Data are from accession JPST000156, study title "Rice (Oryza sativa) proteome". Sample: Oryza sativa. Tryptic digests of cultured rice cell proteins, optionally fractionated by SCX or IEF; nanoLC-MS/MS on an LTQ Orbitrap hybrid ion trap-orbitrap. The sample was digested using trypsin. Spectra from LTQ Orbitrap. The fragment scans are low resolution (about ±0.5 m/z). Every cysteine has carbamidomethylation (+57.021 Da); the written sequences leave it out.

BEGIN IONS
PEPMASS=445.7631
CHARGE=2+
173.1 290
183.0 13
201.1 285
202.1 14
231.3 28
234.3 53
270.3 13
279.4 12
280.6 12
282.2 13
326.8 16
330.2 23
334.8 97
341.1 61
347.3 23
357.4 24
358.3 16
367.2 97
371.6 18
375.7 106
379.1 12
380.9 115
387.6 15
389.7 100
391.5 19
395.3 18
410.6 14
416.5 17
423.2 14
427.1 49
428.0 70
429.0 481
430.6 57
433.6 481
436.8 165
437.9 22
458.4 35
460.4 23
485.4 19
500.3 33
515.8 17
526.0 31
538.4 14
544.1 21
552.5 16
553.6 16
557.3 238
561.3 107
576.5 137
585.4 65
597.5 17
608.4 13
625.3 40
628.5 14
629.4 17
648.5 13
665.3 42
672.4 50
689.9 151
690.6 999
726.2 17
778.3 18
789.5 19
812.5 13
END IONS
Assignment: TVETLLSK (very high)
PTMs: none
Precursor error: -0.4 ppm
Bond coverage: 5 of 7
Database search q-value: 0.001
Peak labels:
690.6 y6
173.1 a2
201.1 b2
436.8 precursor-H2O²⁺
561.3 y5
234.3 y2
672.4 y6-H2O
460.4 y4
347.3 y3